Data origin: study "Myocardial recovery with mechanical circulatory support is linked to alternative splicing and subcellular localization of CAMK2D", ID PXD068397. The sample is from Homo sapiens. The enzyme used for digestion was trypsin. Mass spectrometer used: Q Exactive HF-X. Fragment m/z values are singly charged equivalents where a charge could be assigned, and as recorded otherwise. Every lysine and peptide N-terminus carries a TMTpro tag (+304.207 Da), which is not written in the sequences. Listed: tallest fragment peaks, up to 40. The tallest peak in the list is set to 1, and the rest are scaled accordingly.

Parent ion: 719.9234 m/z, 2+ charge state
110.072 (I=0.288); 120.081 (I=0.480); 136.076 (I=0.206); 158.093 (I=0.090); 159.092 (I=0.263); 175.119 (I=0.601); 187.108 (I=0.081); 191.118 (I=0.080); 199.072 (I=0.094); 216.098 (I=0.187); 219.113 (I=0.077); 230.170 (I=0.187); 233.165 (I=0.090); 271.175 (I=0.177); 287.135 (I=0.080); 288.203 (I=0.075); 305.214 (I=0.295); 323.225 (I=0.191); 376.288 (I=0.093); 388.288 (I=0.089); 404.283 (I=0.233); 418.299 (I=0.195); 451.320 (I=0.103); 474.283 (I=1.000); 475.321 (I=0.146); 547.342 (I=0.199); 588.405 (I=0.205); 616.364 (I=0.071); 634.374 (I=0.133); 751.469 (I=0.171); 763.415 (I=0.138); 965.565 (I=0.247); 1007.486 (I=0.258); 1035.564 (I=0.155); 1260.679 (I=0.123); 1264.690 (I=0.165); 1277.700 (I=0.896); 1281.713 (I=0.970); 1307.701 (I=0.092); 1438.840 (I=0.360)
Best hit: VALYVDWIR
Posterior probability: 99%
Modifications: only the fixed ones | Mass error: +1.2 ppm | Intensity explained: 45% | Bond coverage: 7 of 8 | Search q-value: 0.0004 | Source protein: Myeloblastin (PRTN3, P24158) | Protein's organism: Homo sapiens | Order not fixed by the main ion series: V5-D6
Labelled peaks:
110.072 (I=0.288) n/a; 120.081 (I=0.480) n/a; 136.076 (I=0.206) Imm-Y; 158.093 (I=0.090) y1-NH3; 159.092 (I=0.263) Imm-W; 175.119 (I=0.601) y1; 187.108 (I=0.081) n/a; 191.118 (I=0.080) n/a; 199.072 (I=0.094) n/a; 216.098 (I=0.187) n/a; 219.113 (I=0.077) n/a; 230.170 (I=0.187) n/a; 233.165 (I=0.090) n/a; 271.175 (I=0.177) y2-NH3; 287.135 (I=0.080) n/a; 288.203 (I=0.075) y2; 305.214 (I=0.295) cleaved tag; 323.225 (I=0.191) n/a; 376.288 (I=0.093) a1; 388.288 (I=0.089) n/a; 404.283 (I=0.233) b1; 418.299 (I=0.195) n/a; 451.320 (I=0.103) n/a; 474.283 (I=1.000) y3; 475.321 (I=0.146) b2; 547.342 (I=0.199) n/a; 588.405 (I=0.205) b3; 616.364 (I=0.071) n/a; 634.374 (I=0.133) n/a; 751.469 (I=0.171) b4; 763.415 (I=0.138) n/a; 965.565 (I=0.247) b6; 1007.486 (I=0.258) n/a; 1035.564 (I=0.155) y8; 1260.679 (I=0.123) n/a; 1264.690 (I=0.165) n/a; 1277.700 (I=0.896) n/a; 1281.713 (I=0.970) n/a; 1307.701 (I=0.092) n/a; 1438.840 (I=0.360) p